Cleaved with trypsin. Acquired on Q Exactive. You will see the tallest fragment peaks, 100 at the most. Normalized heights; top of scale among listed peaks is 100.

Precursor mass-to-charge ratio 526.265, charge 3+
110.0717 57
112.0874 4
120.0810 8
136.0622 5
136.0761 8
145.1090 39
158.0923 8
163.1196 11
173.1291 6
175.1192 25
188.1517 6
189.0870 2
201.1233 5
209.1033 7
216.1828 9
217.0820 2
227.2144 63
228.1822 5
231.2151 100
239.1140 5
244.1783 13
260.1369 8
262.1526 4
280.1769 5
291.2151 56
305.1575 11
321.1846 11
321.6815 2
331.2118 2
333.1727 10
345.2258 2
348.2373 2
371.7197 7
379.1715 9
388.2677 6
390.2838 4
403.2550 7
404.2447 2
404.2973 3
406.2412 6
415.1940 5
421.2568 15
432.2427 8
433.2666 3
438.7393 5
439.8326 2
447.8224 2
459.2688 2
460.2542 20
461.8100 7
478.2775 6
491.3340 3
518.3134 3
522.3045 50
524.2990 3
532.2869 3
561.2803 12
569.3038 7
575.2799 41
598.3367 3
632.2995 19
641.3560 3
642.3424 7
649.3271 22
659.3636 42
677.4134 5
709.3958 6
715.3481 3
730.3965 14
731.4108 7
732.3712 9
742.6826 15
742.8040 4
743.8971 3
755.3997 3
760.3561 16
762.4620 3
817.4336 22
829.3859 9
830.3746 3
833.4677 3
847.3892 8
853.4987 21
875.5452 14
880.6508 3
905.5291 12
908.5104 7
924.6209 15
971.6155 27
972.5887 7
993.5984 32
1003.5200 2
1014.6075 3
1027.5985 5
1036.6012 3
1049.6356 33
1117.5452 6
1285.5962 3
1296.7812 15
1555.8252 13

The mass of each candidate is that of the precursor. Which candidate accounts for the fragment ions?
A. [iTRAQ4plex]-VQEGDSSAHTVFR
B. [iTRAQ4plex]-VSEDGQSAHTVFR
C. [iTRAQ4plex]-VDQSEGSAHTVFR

Which one? B, [iTRAQ4plex]-VSEDGQSAHTVFR. For the b and y ions, the match counts are 9 for A, 14 for B and 9 for C.

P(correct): 0.99
Annotated peaks: 175.12 [y1] | 421.26 [y3] | 522.30 [y4] | 659.36 [y5] | 730.40 [y6] | 817.43 [y7] | 1117.55 [y10] | 244.18 [b1] | 331.21 [b2] | 460.25 [b3] | 575.28 [b4] | 632.30 [b5] | 760.36 [b6] | 847.39 [b7] | 158.09 [y1-NH3] | 305.16 [y2-NH3] | 641.36 [y5-H2O] | 642.34 [y5-NH3] | 829.39 [b7-H2O] | 830.37 [b7-NH3] | 216.18 [a1] | 732.37 [a6] | 110.07 [Imm-H] | 112.09 [Imm-R-NH3] | 120.08 [Imm-F] | 145.11 [intact tag]